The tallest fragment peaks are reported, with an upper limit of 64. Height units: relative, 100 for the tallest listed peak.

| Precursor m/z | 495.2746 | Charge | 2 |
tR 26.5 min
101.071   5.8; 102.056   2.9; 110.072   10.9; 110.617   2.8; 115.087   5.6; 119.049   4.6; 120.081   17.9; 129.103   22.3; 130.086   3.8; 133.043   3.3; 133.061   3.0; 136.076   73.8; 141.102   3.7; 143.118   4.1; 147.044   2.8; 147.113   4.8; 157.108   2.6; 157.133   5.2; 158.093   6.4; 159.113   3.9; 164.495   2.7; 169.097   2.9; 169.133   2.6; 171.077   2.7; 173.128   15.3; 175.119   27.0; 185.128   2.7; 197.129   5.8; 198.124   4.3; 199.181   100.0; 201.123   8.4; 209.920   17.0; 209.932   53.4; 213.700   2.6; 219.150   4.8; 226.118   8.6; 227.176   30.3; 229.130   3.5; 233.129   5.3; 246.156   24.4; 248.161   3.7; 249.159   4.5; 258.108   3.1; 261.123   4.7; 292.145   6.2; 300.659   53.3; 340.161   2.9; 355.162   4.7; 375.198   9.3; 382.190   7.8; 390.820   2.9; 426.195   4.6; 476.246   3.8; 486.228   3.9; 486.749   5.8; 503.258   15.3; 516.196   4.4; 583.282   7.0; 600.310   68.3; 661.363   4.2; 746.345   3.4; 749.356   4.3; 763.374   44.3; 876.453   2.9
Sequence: LIYPQEAR - 99%
Calculated monoisotopic mass: 988.5342 Da; Mass error: +0.5 ppm; Explained intensity: 68%; Cleavages seen: 7 of 7; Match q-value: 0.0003; Precursor neutral mass: 988.535 Da; Order not fixed by the main ion series: none
Identified fragments:
y1: 175.119
y2: 246.156
y3: 375.198
y4: 503.258
y5: 600.310
y5++: 300.659
y6: 763.374
y6++: 382.190
y7: 876.453
b2: 227.176
y1-H2O: 157.108
y1-NH3: 158.093
y2-NH3: 229.130
y4-NH3: 486.228
y5-NH3: 583.282
y5-NH3++: 292.145
y6-NH3: 746.345
a2: 199.181
internal PQ-CO: 198.124
internal PQ: 226.118
internal YP-CO: 233.129
internal QE: 258.108
internal YP: 261.123
internal PQE: 355.162
internal PQEA: 426.195
immonium Q: 101.071
immonium E: 102.056
immonium Y: 136.076

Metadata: The sample was prepared from Macrostomum lignano. Cleaved with trypsin. The measurements used Q Exactive as the mass spectrometer and HCD for fragmentation.